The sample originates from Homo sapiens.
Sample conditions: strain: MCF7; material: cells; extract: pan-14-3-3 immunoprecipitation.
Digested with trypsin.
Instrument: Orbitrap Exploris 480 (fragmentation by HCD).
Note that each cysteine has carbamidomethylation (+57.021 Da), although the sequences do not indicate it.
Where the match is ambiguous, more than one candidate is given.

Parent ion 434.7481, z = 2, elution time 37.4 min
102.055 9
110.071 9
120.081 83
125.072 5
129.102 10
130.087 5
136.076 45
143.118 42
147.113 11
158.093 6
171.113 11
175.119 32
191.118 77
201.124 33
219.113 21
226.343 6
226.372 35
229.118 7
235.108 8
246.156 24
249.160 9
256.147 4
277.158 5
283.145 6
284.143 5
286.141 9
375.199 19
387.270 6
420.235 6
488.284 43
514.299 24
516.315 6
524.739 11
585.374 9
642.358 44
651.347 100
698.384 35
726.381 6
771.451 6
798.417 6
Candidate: [Gln->pyro-Glu]-QIQEVIR, moderate, 75%
Measured neutral mass: 867.482 Da
Explained peaks: 102.06 imm(E) | 158.09 y1-NH3 | 175.12 y1 | 387.27 y3 | 516.32 y4
Probably co-isolated: AFYLEAR/2 at m/z 435.23, with 219.11 b2 | 246.16 y2 | 375.20 y3 | 488.28 y4 | 651.35 y5 | 798.42 y6